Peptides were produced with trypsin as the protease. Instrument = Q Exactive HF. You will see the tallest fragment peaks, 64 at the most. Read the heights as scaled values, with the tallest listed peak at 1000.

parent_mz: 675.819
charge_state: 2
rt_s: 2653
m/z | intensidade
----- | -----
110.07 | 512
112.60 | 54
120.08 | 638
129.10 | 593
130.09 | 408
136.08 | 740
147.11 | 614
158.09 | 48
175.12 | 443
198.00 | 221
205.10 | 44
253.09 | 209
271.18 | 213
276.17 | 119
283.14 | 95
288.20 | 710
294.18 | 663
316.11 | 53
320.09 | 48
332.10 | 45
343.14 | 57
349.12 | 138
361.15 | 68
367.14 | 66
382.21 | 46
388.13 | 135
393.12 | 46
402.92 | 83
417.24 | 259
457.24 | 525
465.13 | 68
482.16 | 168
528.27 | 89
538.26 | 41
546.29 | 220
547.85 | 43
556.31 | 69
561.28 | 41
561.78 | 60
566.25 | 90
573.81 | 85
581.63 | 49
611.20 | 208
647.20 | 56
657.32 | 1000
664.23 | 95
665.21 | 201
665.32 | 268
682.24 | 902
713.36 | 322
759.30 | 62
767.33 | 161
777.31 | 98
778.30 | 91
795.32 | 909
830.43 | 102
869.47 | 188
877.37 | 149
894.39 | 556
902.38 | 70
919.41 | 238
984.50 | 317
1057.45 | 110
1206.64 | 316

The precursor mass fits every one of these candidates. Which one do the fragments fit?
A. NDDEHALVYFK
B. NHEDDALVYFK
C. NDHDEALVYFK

Answer: C (NDHDEALVYFK).

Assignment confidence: confident
Annotation: 110.07 imm. H; 120.08 imm. F; 129.10 y1-H2O; 130.09 y1-NH3; 136.08 imm. Y; 147.11 y1; 253.09 internal DH; 276.17 y2-H2O; 294.18 y2; 316.11 internal DEA; 349.12 b3-H2O; 367.14 b3; 457.24 y3; 465.13 b4-NH3; 482.16 b4; 556.31 y4; 561.28 y9^2+; 611.20 b5; 664.23 b6-H2O; 665.21 b6-NH3; 682.24 b6; 767.33 a7; 777.31 b7-H2O; 778.30 b7-NH3; 795.32 b7; 869.47 y7; 877.37 b8-NH3; 894.39 b8; 984.50 y8; 1057.45 b9